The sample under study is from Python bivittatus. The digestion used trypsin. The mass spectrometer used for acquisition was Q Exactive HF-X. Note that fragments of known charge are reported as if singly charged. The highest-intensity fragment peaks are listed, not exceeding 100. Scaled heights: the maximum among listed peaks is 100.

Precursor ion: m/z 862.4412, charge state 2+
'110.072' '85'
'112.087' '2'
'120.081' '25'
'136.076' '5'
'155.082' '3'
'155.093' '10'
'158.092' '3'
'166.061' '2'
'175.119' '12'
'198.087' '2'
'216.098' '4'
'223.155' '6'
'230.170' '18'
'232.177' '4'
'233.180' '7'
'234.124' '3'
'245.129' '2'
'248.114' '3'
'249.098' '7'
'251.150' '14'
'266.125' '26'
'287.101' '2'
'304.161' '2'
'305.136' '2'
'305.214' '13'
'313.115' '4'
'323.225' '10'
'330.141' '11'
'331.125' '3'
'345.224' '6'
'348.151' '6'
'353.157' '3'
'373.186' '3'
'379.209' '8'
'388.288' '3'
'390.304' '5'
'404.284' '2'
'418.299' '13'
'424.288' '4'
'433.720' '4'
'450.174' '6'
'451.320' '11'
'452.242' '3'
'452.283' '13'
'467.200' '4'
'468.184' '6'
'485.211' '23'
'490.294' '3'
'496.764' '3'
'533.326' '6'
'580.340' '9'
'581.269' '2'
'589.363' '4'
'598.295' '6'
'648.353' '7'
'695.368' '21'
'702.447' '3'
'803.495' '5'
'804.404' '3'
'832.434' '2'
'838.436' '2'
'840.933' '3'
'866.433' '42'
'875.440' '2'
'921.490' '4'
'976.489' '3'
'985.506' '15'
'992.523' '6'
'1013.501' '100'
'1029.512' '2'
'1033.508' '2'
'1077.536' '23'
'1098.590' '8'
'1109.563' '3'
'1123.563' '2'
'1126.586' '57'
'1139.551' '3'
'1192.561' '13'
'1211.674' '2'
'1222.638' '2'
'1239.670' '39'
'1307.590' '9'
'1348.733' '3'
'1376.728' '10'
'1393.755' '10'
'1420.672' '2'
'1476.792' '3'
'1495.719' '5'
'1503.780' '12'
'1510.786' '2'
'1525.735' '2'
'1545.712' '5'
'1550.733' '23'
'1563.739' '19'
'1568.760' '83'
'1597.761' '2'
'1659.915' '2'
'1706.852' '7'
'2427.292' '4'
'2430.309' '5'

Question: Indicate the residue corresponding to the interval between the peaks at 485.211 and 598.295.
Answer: The interval measures 113.084 and matches leucine or isoleucine (L/I), residue mass 113.084.

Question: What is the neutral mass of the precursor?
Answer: 1722.868 Da, i.e. (m/z − 1.00728) × 2.

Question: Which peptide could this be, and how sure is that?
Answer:
1) [+304.2071]-FQDGNFILHQSN (0.99)

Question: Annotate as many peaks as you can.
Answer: imm. H = 110.07 | imm. F = 120.08 | int(QS-H2O) = 198.09 | int(QS) = 216.10 | int(LH-CO) = 223.16 | int(LH) = 251.15 | int(HQ) = 266.13 | int(DGN) = 287.10 | whole tag = 305.21 | y(3)-H2O = 330.14 | y(3)-NH3 = 331.13 | y(3) = 348.15 | int(HQS) = 353.16 | int(LHQ) = 379.21 | a(1) = 424.29 | b(1) = 452.28 | y(4)-H2O = 467.20 | y(4)-NH3 = 468.18 | y(4) = 485.21 | b(2) = 580.34 | y(5)-NH3 = 581.27 | y(5) = 598.30 | b(3) = 695.37 | a(5) = 838.44 | b(5) = 866.43 | a(6) = 985.51 | b(6) = 1013.50 | y(9) = 1029.51 | a(7) = 1098.59 | b(7)-NH3 = 1109.56 | b(7) = 1126.59 | a(8) = 1211.67 | b(8)-NH3 = 1222.64 | b(8) = 1239.67 | a(9) = 1348.73 | b(9) = 1376.73

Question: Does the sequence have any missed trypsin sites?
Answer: There are none.

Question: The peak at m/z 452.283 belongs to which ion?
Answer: At m/z 452.283: b(1), corresponding to the first residue (F), charge 1+.

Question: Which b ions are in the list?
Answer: b1, b2, b3, b5, b6, b7, b8 and b9.

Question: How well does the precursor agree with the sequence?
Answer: We calculate m/z 862.4398, so the error is +1.6 ppm.